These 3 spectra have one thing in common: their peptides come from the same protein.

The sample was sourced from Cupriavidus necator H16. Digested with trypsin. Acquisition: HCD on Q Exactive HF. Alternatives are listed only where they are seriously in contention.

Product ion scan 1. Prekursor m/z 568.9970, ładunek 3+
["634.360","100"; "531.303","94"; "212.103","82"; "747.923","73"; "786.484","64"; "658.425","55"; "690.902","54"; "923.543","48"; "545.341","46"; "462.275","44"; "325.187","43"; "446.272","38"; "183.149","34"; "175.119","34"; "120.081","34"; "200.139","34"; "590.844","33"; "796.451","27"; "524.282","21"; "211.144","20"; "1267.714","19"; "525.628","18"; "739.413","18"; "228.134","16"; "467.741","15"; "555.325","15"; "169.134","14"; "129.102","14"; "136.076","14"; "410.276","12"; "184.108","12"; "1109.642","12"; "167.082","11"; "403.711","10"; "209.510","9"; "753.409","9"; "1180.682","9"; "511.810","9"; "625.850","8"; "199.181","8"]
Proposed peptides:
1) LPNISASVHQLVSAIR [99%]
Annotation:
ion	m/z
y12^2+	634.360
y15^3+	531.303
internal PN	212.103
y14^2+	747.923
y7	786.484
y6	658.425
y13^2+	690.902
y8	923.543
y5	545.341
y8^2+	462.275
b3	325.187
y4	446.272
a2	183.149
y1	175.119
internal NI-28	200.139
y11^2+	590.844
y15^2+	796.451
b10^2+	524.282
b2	211.144
y12	1267.714
y14-17^2+	739.413
internal NI	228.134
y10^2+	555.325
internal PN-28	184.108
y10	1109.642
y11	1180.682
y9^2+	511.810
y12-17^2+	625.850

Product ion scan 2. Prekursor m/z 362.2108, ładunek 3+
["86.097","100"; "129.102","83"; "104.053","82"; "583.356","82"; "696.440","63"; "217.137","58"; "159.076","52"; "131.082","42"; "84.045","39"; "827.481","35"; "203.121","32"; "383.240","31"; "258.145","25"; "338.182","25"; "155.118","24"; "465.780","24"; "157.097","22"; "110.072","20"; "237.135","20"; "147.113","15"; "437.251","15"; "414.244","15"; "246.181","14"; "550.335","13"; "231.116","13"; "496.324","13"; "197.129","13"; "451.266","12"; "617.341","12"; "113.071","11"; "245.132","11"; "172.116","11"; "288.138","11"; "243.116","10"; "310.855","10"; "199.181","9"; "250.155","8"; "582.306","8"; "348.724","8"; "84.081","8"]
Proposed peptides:
1) TGVMLSLHVK [99%]
Annotation:
ion	m/z
immonium L/I	86.097
y1-18	129.102
immonium M	104.053
y5	583.356
y6	696.440
internal ML-28	217.137
b2	159.076
a2	131.082
y7	827.481
internal VM-28	203.121
y3	383.240
b3	258.145
internal SLH	338.182
internal GV	157.097
immonium H	110.072
internal HV	237.135
y1	147.113
internal SLHV	437.251
y7^2+	414.244
y2	246.181
internal VM	231.116
y4	496.324
internal LSLH	451.266
internal ML	245.132
internal GVM	288.138
y6^2+	348.724
immonium K-17	84.081

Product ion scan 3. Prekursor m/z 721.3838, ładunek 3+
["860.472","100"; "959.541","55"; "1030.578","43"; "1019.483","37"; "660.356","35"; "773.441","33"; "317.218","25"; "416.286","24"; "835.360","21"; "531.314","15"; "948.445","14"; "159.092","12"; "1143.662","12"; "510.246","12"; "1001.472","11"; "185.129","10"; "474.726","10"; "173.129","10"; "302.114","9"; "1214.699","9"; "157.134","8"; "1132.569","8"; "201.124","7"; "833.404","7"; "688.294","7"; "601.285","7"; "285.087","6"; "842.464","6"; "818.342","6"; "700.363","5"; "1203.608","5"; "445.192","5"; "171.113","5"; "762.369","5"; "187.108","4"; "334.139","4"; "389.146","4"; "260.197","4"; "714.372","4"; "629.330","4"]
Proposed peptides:
1) WDSLGEFLALAVSLEDVGIK [99%]
Annotation:
ion	m/z
y8	860.472
y9	959.541
y10	1030.578
b9	1019.483
y6	660.356
y7	773.441
y3	317.218
y4	416.286
b7	835.360
y5	531.314
b8	948.445
immonium W	159.092
y11	1143.662
b9-18	1001.472
internal LA	185.129
internal SL-28	173.129
b2	302.114
y12	1214.699
internal LA-28	157.134
b10	1132.569
internal SL	201.124
b6	688.294
y8-18	842.464
b11	1203.608
internal SLED	445.192
internal LG	171.113
internal VS	187.108
internal GEF	334.139
b3	389.146
y2	260.197

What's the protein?
Isocitrate dehydrogenase [NADP] (icd2, Q0JZW1).

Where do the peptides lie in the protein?
LPNISASVHQLVSAIR (85-100), TGVMLSLHVK (248-257), WDSLGEFLALAVSLEDVGIK (604-623).

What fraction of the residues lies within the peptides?
The peptides cover 46 of the 745 residues, i.e. 6%.